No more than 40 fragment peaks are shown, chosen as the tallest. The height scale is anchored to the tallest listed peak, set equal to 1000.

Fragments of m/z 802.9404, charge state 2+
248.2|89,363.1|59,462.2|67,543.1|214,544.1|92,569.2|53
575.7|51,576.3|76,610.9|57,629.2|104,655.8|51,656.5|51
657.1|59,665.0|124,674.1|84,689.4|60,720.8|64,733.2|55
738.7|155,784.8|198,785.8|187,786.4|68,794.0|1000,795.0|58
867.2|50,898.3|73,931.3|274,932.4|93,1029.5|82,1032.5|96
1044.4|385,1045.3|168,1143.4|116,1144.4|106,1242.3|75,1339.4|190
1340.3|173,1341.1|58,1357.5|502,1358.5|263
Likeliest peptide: EFANVLKNLNVDTK, 0.99
Calculated mass: 1603.8570 Da; Precursor mass error: +5.8 ppm; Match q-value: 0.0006; From protein: Large ribosomal subunit protein uL4 (rplD, A0A2T5IP90); Taxon: Trichococcus patagoniensis; Neutral mass: 1603.866 Da
Assigned peaks: prec-H2O++ at 794.0 | b(12)+ at 1357.5 | y(9)+ at 1044.4 | y(8)+ at 931.3 | b(12)+ M+1 at 1358.5 | b(5)-H2O+ at 543.1 | b(12)-H2O+ at 1339.4 | b(12)-H2O+ M+1 at 1340.3 | y(9)+ M+1 at 1045.3 | y(13)++ at 738.7 | y(12)++ at 665.0 | b(10)+ or y(10)+ at 1143.4 | y(11)++ at 629.2 | y(8)+ M+1 at 932.4 | y(2)+ at 248.2 | b(6)+ at 674.1 | b(9)+ at 1029.5 | y(5)+ at 576.3 | b(11)+ at 1242.3 | b(8)-H2O+ at 898.3 | y(7)-NH3+ at 786.4 | y(6)+ at 689.4 | y(3)+ at 363.1 | b(6)-NH3+ at 657.1

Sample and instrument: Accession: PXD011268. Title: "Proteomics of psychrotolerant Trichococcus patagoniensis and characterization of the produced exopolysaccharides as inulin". Sample species: Trichococcus patagoniensis. Sample details: strain: DSM 18806T; material: cells; treatment: growth at 0 °C; extract: French press lysate, in-gel tryptic digest; fraction: gel slice d. The proteins underwent trypsin digestion. The instrument in this experiment was LTQ Orbitrap; ions were fragmented by CID. The fragment scans are low resolution (about ±0.5 m/z).